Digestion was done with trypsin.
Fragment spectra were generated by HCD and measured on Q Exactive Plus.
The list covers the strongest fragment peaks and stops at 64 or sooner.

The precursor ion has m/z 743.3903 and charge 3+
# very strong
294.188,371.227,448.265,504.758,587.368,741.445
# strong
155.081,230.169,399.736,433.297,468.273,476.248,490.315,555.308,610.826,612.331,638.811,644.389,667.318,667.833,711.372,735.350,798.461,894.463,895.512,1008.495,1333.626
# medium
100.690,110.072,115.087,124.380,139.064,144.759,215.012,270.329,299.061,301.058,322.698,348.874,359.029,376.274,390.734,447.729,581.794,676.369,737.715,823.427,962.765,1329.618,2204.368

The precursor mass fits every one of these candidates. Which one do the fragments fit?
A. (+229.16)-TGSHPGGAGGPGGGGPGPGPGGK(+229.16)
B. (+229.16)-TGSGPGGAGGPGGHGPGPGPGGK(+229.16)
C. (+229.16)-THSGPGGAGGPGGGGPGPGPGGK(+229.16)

(+229.16)-THSGPGGAGGPGGGGPGPGPGGK(+229.16), candidate C. b and y ions matched: 25 for A, 16 for B and 27 for C.

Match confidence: 0.99
Ions assigned: 110.07 [imm(H)] | 155.08 [int GP] | 230.17 [tag ion] | 294.19 [y(4)++] | 322.70 [y(5)++] | 371.23 [y(6)++] | 376.27 [y(1)+] | 399.74 [y(7)++] | 433.30 [y(2)+] | 447.73 [b(8)++] | 448.27 [y(8)++] | 468.27 [b(2)+] | 476.25 [b(9)++] | 490.32 [y(3)+] | 504.76 [b(10)++] | 555.31 [b(3)+] | 581.79 [b(12)++] | 587.37 [y(4)+] | 610.83 [y(13)++] | 612.33 [b(4)+] | 638.81 [b(14)++] | 644.39 [y(5)+] | 667.32 [b(15)++] | 735.35 [b(17)-H2O++] | 737.72 [precursor-NH3+++] | 741.45 [y(6)+] | 798.46 [y(7)+] | 823.43 [b(7)+] | 894.46 [b(8)+] | 895.51 [y(8)+] | 1008.50 [b(10)+] | 1333.63 [b(15)+]